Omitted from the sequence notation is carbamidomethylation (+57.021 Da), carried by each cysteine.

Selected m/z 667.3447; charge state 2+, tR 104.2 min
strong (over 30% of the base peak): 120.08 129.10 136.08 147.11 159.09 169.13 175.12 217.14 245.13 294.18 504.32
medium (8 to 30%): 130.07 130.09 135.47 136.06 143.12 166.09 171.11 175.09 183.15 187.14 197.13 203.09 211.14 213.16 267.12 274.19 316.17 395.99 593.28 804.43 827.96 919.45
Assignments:
immonium F: 120.08
y1-18: 129.10
y1-17: 130.09
internal AV-28: 143.12
y1: 147.11
internal AV: 171.11
internal MA-28: 175.09
internal PL-28: 183.15
internal MA: 203.09
internal PL: 211.14
a2: 217.14
b2: 245.13
y2: 294.18
b3: 316.17
y4: 504.32
y7: 804.43
y8: 919.45
Putative peptide: IMAVDANDPLFK 99%
Modified residues: none
Molecular formula: C60H96N14O18S
Theoretical neutral mass: 1332.6748 Da
Bonds covered: 7 of 11
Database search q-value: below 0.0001
Organism: Proteus mirabilis
Precursor neutral mass: 1332.675 Da

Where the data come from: The study's record names Candida albicans and Proteus mirabilis HI4320. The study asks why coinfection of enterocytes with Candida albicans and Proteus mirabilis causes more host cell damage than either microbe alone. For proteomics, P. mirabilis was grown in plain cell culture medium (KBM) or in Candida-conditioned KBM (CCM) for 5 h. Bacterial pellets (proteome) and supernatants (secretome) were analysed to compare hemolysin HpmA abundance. Peptides were produced with trypsin as the protease. The data come from Q Exactive HF.